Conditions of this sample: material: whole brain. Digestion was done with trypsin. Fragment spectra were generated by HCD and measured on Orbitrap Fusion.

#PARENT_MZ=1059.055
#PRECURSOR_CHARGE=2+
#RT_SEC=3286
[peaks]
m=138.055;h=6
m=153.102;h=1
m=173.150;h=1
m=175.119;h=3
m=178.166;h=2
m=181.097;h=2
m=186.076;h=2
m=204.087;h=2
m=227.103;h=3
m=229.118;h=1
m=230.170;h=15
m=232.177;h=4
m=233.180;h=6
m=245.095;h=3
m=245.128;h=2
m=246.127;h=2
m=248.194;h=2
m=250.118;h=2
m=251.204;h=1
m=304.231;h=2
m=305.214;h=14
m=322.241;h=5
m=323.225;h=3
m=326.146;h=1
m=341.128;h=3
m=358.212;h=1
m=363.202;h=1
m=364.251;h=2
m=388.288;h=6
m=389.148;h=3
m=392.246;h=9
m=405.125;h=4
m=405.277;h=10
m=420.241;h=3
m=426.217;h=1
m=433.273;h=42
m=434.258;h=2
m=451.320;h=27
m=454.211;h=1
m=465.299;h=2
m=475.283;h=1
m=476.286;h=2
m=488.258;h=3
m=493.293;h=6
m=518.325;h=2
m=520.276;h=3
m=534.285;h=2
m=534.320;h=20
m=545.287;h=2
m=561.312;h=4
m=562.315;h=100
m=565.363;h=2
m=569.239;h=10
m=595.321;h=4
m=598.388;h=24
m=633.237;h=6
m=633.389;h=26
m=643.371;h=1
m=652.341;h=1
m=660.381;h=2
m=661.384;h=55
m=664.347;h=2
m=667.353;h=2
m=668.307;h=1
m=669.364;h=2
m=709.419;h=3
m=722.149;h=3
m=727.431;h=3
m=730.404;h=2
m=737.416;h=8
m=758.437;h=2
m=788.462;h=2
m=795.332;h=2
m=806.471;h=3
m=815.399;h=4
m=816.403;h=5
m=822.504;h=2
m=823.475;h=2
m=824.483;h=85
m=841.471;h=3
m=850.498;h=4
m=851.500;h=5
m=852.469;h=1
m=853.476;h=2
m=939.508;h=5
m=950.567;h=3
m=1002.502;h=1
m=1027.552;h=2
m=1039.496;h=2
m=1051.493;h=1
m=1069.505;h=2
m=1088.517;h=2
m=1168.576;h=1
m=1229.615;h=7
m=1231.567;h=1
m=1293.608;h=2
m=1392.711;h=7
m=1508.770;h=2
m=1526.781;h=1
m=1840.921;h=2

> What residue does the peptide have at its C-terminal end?
That is lysine (K).

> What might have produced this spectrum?
1) [+304.2071]-QEVPM[+15.9949]C[+57.0215]IDPEFK[+304.2071] (90%)

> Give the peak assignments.
| m/z | ion |
|---|---|
| 227.103 | internal-PE |
| 229.118 | internal-EV |
| 245.095 | internal-PM[+15.9949] |
| 305.214 | intact tag |
| 389.148 | internal-C[+57.0215]ID |
| 405.125 | internal-PM[+15.9949]C[+57.0215] |
| 405.277 | a1 |
| 433.273 | b1 |
| 451.320 | y1 |
| 534.320 | a2 |
| 545.287 | b2-NH3 |
| 562.315 | b2 |
| 598.388 | y2 |
| 633.237 | internal-PM[+15.9949]C[+57.0215]ID |
| 633.389 | a3 |
| 643.371 | b3-H2O |
| 661.384 | b3 |
| 709.419 | y3-H2O |
| 727.431 | y3 |
| 758.437 | b4 |
| 806.471 | y4-H2O |
| 824.483 | y4 |
| 841.471 | b5-CH4SO |
| 939.508 | y5 |
| 1229.615 | b8-CH4SO |
| 1293.608 | b8 |
| 1392.711 | y9-CH4SO |

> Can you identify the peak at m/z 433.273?
The ion b1 accounts for m/z 433.273: the first residue (Q), charge 1+.

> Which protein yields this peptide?
Constitutive coactivator of peroxisome proliferator-activated receptor gamma (Fam120b, A0A0G2K8J8), residues 336 to 347 (not unique: other genes encoding it, 1).